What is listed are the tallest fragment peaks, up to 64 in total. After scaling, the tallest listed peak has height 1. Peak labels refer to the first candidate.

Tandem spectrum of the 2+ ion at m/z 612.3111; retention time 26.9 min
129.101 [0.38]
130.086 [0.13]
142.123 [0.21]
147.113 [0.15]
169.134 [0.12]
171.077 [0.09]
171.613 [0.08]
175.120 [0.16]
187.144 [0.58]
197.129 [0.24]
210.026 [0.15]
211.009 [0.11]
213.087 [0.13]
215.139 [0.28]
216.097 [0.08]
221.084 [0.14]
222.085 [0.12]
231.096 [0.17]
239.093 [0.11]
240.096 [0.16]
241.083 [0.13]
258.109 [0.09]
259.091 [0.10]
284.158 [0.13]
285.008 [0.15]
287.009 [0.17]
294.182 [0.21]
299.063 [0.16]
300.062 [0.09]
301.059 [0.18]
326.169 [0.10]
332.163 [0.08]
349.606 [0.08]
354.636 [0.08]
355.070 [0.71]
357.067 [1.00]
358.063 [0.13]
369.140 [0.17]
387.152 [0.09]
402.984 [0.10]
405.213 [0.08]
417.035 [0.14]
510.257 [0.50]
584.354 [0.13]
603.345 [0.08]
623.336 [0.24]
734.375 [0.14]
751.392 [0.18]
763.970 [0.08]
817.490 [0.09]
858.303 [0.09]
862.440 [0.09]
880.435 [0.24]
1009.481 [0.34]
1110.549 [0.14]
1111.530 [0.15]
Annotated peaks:
129.10	y1-H2O
130.09	y1-NH3
147.11	y1
187.14	a2
197.13	b2-H2O
215.14	b2
294.18	y2
326.17	b3-H2O
369.14	internal EEQ-H2O
387.15	internal EEQ
405.21	y3-H2O
510.26	y4
623.34	y5
734.38	y6-NH3
751.39	y6
862.44	y7-H2O
880.44	y7
1009.48	y8
1110.55	y9
Call: LTEEQISEFK (confidence 0.99)
Chemical formula: C54H86N12O20; Calculated mass: 1222.6081 Da; Share of listed intensity explained: 42%; Cleavages seen: 8 of 9; Order not shown by the fragments: S7-E8

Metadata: Recorded for this sample: organism: Plasmodium falciparum. Proteolysis was carried out with trypsin. The data were collected using HCD fragmentation.